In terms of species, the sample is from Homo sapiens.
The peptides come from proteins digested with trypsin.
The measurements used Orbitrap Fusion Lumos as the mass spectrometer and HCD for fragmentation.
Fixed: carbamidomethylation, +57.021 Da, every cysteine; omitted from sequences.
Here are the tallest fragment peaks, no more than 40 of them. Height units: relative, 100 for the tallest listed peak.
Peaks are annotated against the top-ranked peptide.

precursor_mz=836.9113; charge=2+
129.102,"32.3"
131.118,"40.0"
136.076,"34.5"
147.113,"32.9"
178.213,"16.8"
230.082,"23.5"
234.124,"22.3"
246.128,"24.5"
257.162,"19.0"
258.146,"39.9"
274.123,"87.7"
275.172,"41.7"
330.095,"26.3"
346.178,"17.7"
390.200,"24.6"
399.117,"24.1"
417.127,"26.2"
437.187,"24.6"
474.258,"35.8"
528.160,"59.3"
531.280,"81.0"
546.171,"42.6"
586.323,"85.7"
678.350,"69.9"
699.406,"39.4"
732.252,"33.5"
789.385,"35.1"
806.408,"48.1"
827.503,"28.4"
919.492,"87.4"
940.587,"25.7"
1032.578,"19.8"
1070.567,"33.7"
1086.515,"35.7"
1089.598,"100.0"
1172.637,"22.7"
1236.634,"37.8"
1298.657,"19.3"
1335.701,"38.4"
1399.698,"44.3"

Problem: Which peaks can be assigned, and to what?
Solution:
y1 147.113
y4 474.258
y5 531.280
y6 678.350
y7 806.408
y8 919.492
y9 1032.578
y10 1089.598
y11 1236.634
y12 1399.698
b2 274.123
b3 437.187
y1-H2O 129.102
y2-H2O 258.146
y7-NH3 789.385
y11-CH4SO 1172.637
y12-CH4SO 1335.701
a2 246.128
internal CYM[Oxidation]G 528.160
imm(Y) 136.076

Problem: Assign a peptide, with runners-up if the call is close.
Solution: LCYM[Oxidation]GLLQFGPTEK
Confidence: secure, 99%

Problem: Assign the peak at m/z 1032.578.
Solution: m/z 1032.578 is y9: the last 9 residues (LLQFGPTEK), charge 1+.

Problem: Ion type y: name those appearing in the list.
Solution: y1, y4, y5, y6, y7, y8, y9, y10, y11 and y12.

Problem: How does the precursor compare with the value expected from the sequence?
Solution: With a calculated m/z of 836.9073, the error comes to +4.8 ppm.

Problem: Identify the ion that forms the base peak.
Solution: m/z 1089.598 is labelled y10, which refers to the last 10 residues (GLLQFGPTEK), charge 1+.